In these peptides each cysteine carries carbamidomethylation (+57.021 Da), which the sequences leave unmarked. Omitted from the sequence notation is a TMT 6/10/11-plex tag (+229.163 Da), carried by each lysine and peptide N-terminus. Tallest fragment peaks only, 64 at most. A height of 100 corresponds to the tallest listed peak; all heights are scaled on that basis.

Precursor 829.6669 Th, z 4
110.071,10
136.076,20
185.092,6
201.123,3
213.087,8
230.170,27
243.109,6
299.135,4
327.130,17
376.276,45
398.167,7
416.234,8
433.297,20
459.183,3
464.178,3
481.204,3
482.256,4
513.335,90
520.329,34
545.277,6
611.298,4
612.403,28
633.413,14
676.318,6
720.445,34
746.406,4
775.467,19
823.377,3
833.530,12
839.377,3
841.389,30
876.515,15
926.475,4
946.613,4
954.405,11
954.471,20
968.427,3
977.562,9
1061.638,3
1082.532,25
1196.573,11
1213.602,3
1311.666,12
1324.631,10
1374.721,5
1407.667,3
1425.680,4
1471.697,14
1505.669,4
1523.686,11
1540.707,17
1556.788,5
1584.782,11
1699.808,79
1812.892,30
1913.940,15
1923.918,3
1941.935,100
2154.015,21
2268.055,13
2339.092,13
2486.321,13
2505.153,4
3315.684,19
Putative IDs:
* ADEMYDKCIDLEPDNATTYVHK (confidence 99%)
PTMs: only the fixed ones; Formula: C136[13C]12H230N31[15N]3O47S2; Monoisotopic mass: 3314.6408 Da; Error: -0.7 ppm; Intensity explained: 66%; Bond coverage: 19 of 21; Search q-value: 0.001; From protein: Mitochondrial import receptor subunit TOM70 (TOMM70, O94826); Stretches of unproven order: A1-D2, P13-D14
Peak annotations: 110.071 imm(H), 136.076 imm(Y), 185.092 int(PD-CO), 213.087 int(PD), 230.170 tag ion, 327.130 int(PDN), 376.276 y(1), 398.167 int(PDNA), 416.234 b(2), 513.335 y(2), 545.277 b(3), 612.403 y(3), 676.318 b(4), 746.406 int(DKCI), 775.467 y(4), 839.377 b(5), 876.515 y(5), 954.405 b(6), 977.562 y(6), 1311.666 b(7), 1374.721 y(10), 1471.697 b(8), 1556.788 a(9), 1584.782 b(9), 1699.808 b(10), 1812.892 b(11), 1913.940 a(12), 1923.918 b(12)-H2O, 1941.935 b(12), 2154.015 b(14), 2268.055 b(15), 2339.092 b(16)

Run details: The sample is from Homo sapiens. Enzyme: trypsin. Mass spectrometer used: Q Exactive HF-X. Charge deconvolution was applied to those fragments whose charge was readable.